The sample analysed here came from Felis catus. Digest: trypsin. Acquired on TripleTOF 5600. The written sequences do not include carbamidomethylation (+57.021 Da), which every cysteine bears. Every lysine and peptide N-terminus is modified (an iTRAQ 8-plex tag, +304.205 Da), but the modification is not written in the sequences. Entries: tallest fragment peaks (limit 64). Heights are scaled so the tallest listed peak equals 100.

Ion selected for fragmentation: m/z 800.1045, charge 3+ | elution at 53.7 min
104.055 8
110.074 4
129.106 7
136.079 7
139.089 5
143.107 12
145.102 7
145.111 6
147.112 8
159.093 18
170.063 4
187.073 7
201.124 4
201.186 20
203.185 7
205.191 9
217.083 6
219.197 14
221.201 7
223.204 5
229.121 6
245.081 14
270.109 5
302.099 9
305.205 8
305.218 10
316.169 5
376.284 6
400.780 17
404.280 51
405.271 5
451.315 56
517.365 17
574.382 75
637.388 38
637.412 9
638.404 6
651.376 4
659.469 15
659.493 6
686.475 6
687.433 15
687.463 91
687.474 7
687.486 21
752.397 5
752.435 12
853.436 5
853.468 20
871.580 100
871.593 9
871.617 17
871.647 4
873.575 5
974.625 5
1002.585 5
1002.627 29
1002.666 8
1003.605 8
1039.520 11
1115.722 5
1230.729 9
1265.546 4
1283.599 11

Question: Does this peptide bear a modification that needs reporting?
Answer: None to report.

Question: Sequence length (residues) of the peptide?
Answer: The peptide has 16 residues.

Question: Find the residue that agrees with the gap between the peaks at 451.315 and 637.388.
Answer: The residue mass of tryptophan (W) is 186.079, which matches the gap of 186.073.

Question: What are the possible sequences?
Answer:
* VLGILAMIDEGETDWK, probability 0.99

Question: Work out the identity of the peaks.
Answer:
104.055	imm(M)
159.093	imm(W)
302.099	internal-DEG
316.169	internal-LAM
376.284	a(1)
404.280	b(1)
451.315	y(1)
517.365	b(2)
574.382	b(3)
637.388	y(2)
659.469	a(4)
687.474	b(4)
752.435	y(3)
853.468	y(4)
871.593	b(6)
1002.627	b(7)
1039.520	y(6)
1115.722	b(8)
1230.729	b(9)
1283.599	y(8)